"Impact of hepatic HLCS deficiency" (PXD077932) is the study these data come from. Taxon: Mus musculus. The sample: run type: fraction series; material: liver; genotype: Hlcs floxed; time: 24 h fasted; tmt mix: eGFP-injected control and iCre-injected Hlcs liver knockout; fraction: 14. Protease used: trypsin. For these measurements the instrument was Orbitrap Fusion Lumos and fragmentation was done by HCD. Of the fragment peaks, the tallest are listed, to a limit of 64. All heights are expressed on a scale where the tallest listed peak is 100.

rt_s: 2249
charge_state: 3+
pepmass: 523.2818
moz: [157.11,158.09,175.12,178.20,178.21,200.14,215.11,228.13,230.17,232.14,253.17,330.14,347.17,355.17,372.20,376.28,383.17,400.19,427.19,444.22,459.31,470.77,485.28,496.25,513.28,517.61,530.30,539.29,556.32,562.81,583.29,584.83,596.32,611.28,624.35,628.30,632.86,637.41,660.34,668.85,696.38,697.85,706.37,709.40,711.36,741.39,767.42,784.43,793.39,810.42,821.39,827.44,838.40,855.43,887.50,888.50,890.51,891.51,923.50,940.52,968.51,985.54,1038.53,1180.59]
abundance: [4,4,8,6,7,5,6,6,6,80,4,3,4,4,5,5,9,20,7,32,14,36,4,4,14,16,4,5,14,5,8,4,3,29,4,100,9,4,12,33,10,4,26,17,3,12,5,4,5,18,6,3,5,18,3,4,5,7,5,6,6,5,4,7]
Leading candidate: RGGELDINLRPDGR (secure, 99%)
Modifications: none
Elemental formula: C64H110N24O22
Error: +0.6 ppm
Cleavages seen: 11 of 13
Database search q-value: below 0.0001
Taxon: Mus musculus
Precursor neutral mass: 1566.824 Da
Stretches of unproven order: G2-E4
Peak assignments: y1-18 at 157.11, y1-17 at 158.09, y1 at 175.12, int(IN-28) at 200.14, y2-17 at 215.11, int(IN) at 228.13, y2 at 232.14, y3-17 at 330.14, y3 at 347.17, a4 at 372.20, b4-17 at 383.17, b4 at 400.19, y4-17 at 427.19, y4 at 444.22, y8^2+ at 470.77, a5 at 485.28, b5-17 at 496.25, b5 at 513.28, precursor-17^3+ at 517.61, b10^2+ at 562.81, y5-17 at 583.29, y10^2+ at 584.83, b6-17 at 611.28, b6 at 628.30, b12-17^2+ at 660.34, b12^2+ at 668.85, y6-17 at 696.38, y13-17^2+ at 697.85, y13^2+ at 706.37, b7 at 741.39, y7-17 at 810.42, a8 at 827.44, b8-17 at 838.40, b8 at 855.43, y8-17 at 923.50, a9 at 940.52, b9 at 968.51, y9-17 at 1038.53